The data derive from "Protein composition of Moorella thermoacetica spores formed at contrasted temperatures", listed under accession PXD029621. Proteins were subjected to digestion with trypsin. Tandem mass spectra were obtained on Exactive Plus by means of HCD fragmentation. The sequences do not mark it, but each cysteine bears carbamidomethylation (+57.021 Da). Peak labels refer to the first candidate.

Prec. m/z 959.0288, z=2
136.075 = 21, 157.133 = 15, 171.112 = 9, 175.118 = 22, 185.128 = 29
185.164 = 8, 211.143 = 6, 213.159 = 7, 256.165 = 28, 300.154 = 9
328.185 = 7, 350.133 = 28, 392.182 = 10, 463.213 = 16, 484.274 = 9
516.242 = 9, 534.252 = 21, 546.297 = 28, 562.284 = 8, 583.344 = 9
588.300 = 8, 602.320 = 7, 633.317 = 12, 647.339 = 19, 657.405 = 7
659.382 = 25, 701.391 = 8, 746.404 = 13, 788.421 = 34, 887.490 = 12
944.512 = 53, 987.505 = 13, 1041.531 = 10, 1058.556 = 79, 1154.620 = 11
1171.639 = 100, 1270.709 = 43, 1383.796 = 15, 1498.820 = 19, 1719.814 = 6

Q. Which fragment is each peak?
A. {"136.075": "imm Y", "157.133": "a2", "171.112": "LG internal", "175.118": "y1", "185.128": "b2", "185.164": "LV-CO internal", "213.159": "LV internal", "256.165": "b3", "300.154": "ELG internal", "328.185": "DLV internal", "350.133": "AYD internal", "392.182": "YDL internal", "516.242": "b5-H2O", "534.252": "b5", "546.297": "y6", "647.339": "b6", "659.382": "y7", "746.404": "b7", "788.421": "y8", "887.490": "y9", "944.512": "y10", "1041.531": "y11-NH3", "1058.556": "y11", "1154.620": "y12-NH3", "1171.639": "y12", "1270.709": "y13", "1383.796": "y14", "1498.820": "y15"}

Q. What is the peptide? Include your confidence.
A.
- ALAYDLVLNGVELGGGSIR - 0.99

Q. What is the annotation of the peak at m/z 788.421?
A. mz=788.421; ion=y8; description=the last 8 residues (ELGGGSIR), charge 1+

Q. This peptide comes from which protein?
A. Aspartate--tRNA(Asp/Asn) ligase (aspS, Q2RHW1), residues 479 to 497; the same sequence is also encoded elsewhere (other genes: 1).